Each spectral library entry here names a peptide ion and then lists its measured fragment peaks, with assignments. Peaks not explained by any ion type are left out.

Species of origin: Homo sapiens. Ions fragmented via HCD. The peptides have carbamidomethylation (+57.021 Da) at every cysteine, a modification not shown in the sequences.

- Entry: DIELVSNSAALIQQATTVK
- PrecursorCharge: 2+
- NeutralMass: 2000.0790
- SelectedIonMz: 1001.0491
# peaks
129.102,0.052 y1-H2O
130.086,0.095 y1-NH3
147.112,0.092 y1
201.124,0.434 a2
229.118,0.423 b2
243.134,0.075 internal IE
358.161,1.000 b3
448.276,0.165 y4
453.235,0.057 b4-H2O
471.246,0.750 b4
519.317,0.090 y5
570.310,0.198 b5
775.424,0.268 y7
841.399,0.059 b8-NH3
888.509,0.287 y8
983.460,0.076 b10-NH3
1072.627,0.263 y10
1143.654,0.240 y11
1230.686,0.071 y12
1344.744,0.073 y13
1414.744,0.057 y14-NH3
1431.786,0.465 y14
1530.823,0.092 y15
//
Confidence: secure, 99%

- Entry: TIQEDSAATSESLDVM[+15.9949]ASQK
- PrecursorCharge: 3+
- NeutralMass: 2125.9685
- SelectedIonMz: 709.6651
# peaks
130.087,0.066 y1-NH3
147.113,0.131 y1
171.076,0.060 internal TS-H2O
173.129,0.140 internal SL-CO
187.144,0.944 a2
189.087,0.079 internal TS
199.072,0.101 internal SE-H2O
201.124,0.062 internal SL
215.140,0.334 b2
217.082,0.138 internal SE
258.109,0.115 internal QE
258.145,0.085 y2-NH3
316.151,0.081 internal SLD
343.198,0.084 b3
362.138,0.060 internal DVM[+15.9949]
362.204,0.245 y3
373.137,0.133 internal QED
433.241,0.238 y4
454.230,0.057 y8^2
472.243,0.060 b4
516.280,0.096 y5-CH4SO
580.277,0.422 y5
615.349,0.100 y6-CH4SO
674.300,0.079 b6
679.344,0.339 y6
727.323,0.140 b7-H2O
730.377,0.317 y7-CH4SO
745.337,0.162 b7
794.371,1.000 y7
798.366,0.129 b8-H2O
816.376,0.192 b8
899.412,0.102 b9-H2O
907.456,0.301 y8
947.925,0.056 y18-H2O^2
994.489,0.540 y9
1105.523,0.057 y10-H2O
1123.534,0.150 y10
1192.551,0.055 y11-H2O
1210.562,0.166 y11
1311.620,0.061 y12
//
Confidence: secure, 99%

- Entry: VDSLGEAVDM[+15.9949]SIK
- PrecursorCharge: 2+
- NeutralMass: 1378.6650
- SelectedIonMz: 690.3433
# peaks
129.103,0.029 y1-H2O
130.087,0.021 y1-NH3
147.114,0.032 y1
173.129,0.251 internal SL-CO
187.072,0.028 internal GE
187.109,0.134 a2
201.124,0.107 internal SL
203.067,0.037 internal DS
215.104,0.428 b2
258.110,0.038 internal GEA
258.145,0.027 internal SLG
284.126,0.325 b3-H2O
286.141,0.021 internal AVD
302.136,0.386 b3
347.230,0.098 y3
373.173,0.039 internal DSLG
397.208,0.036 b4-H2O
430.268,0.048 y4-CH4SO
494.265,0.089 y4
545.297,0.034 y5-CH4SO
574.288,0.024 y11-H2O^2
609.296,0.215 y5
644.365,0.092 y6-CH4SO
672.321,0.042 b7
708.366,0.213 y6
715.407,0.113 y7-CH4SO
779.399,0.383 y7
844.444,0.051 y8-CH4SO
901.466,0.441 y9-CH4SO
908.439,0.113 y8
947.449,0.038 y9-H2O
965.467,1.000 y9
1014.552,0.039 y10-CH4SO
1078.550,0.117 y10
1101.581,0.113 y11-CH4SO
1165.588,0.126 y11
1280.619,0.048 y12
//
Confidence: secure, 99%